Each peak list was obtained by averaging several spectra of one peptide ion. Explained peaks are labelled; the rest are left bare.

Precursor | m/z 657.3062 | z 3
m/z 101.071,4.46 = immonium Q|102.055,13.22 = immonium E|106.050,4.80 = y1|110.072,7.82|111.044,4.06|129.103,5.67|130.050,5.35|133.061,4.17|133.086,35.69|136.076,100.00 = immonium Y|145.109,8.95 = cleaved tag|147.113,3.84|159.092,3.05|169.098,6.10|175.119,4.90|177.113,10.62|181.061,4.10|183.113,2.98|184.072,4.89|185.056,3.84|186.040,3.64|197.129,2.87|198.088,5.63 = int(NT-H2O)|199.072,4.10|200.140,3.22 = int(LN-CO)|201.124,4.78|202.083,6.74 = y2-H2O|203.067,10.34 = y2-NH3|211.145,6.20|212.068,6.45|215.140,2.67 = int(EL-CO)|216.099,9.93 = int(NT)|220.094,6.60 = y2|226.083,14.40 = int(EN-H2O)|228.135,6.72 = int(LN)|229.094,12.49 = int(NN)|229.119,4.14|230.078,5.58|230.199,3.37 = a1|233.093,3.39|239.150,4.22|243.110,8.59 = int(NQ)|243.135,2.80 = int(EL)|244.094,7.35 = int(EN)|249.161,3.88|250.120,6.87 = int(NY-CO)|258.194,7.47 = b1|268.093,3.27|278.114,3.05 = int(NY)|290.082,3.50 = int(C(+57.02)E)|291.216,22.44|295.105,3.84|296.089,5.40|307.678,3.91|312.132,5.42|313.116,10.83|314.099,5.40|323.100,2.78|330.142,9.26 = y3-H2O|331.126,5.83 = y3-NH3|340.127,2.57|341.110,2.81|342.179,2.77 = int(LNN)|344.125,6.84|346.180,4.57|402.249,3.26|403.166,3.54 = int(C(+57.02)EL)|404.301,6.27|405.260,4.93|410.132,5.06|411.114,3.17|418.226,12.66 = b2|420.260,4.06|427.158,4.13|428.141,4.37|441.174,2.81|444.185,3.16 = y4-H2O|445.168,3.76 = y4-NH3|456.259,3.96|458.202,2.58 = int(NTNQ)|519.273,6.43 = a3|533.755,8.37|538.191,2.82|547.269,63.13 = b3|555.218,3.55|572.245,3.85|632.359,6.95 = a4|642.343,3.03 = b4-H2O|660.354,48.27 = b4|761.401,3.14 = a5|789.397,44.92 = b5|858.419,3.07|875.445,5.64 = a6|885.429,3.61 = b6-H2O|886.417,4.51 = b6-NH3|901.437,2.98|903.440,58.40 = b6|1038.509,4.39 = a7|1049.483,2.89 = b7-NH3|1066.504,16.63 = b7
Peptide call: (+144.10)-IC(+57.02)ELENYLNNTNQNS
Estimated probability: 99%
Also possible: nothing close
Modifications: an iTRAQ 4-plex tag on the N-terminus and carbamidomethylation on C2 | Calculated monoisotopic mass: 1968.8969 Da | Share of listed intensity explained: 65% | Stretches of unproven order: L8-Q13

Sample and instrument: Species: Plasmodium falciparum. Fragmentation by HCD.